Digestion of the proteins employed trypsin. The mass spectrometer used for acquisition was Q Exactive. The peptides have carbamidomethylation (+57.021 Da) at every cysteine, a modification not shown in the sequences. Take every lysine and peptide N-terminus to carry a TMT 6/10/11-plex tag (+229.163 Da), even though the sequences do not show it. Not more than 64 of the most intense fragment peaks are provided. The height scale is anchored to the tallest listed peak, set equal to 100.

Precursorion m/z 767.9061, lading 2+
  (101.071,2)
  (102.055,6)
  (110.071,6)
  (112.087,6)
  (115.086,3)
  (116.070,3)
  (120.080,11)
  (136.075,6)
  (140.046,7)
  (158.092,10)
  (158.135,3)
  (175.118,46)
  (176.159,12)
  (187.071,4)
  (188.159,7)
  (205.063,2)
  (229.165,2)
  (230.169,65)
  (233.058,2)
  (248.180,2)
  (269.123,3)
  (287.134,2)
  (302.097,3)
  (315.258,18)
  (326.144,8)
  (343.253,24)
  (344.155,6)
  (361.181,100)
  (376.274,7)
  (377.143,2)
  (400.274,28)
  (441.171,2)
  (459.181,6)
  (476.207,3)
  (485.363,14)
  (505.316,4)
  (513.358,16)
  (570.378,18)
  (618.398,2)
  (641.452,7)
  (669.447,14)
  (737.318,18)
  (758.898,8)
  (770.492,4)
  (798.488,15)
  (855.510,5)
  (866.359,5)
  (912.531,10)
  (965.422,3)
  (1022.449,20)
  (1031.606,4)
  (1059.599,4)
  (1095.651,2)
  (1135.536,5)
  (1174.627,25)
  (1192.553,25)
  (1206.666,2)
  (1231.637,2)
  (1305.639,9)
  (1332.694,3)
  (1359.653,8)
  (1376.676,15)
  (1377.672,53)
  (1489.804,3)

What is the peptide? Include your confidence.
{"LGIGVEGGFDGER": 0.99}

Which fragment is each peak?
| m/z | ion |
|---|---|
| 361.181 | y3 |
| 230.169 | cleaved tag |
| 175.118 | y1 |
| 400.274 | b2 |
| 1174.627 | b10 |
| 1192.553 | y12 |
| 343.253 | b1 |
| 1022.449 | y10 |
| 315.258 | a1 |
| 737.318 | y7 |
| 570.378 | b4 |
| 513.358 | b3 |
| 798.488 | b6 |
| 485.363 | a3 |
| 669.447 | b5 |
| 120.080 | F immonium |
| 158.092 | y1-NH3 |
| 912.531 | b8 |
| 758.898 | parent-H2O^2+ |
| 641.452 | a5 |
| 112.087 | R-NH3 immonium |
| 344.155 | y3-NH3 |
| 459.181 | y4-NH3 |
| 102.055 | E immonium |
| 1135.536 | y11 |
| 866.359 | y8 |
| 855.510 | b7 |
| 187.071 | internal-EG |
| 1031.606 | a9 |
| 1059.599 | b9 |
| 770.492 | a6 |
| 476.207 | y4 |
| 965.422 | y9 |
| 302.097 | internal-DGE |
| 377.143 | internal-GGFD |
| 287.134 | y2-NH3 |
| 1231.637 | b11 |

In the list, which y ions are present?
y1, y3, y4, y7, y8, y9, y10, y11 and y12.

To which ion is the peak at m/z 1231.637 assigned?
Peak at m/z 1231.637, assigned b11: the first 11 residues (LGIGVEGGFDG), charge 1+.